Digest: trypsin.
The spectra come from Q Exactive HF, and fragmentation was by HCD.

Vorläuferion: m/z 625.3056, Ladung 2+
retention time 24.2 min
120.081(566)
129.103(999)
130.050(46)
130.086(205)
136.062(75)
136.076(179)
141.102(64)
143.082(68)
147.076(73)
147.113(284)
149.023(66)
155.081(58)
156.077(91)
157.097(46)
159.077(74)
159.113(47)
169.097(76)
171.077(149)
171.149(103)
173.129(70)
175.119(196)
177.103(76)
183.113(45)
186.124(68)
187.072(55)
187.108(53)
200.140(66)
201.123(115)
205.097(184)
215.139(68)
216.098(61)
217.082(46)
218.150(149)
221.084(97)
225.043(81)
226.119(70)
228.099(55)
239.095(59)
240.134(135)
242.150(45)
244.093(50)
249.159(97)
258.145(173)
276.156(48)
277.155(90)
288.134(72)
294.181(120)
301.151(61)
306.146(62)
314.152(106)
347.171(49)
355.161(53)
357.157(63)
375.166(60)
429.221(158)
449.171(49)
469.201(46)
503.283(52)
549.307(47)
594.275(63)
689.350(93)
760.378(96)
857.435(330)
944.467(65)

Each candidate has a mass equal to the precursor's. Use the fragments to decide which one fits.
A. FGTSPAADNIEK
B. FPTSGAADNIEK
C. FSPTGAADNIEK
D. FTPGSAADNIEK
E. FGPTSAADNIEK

Option A, FGTSPAADNIEK. For the b and y ions, the match counts are 10 for A, 5 for B, 5 for C, 5 for D and 6 for E.

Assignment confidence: almost certain
Interpreted peaks: 120.081 F immonium; 129.103 y1-18; 130.086 y1-17; 147.113 y1; 177.103 a2; 205.097 b2; 240.134 int PAA; 258.145 y2-18; 276.156 y2; 288.134 b3-18; 306.146 b3; 355.161 int PAAD; 375.166 b4-18; 429.221 y8^2; 469.201 int PAADN; 503.283 y4; 689.350 y6; 760.378 y7; 857.435 y8; 944.467 y9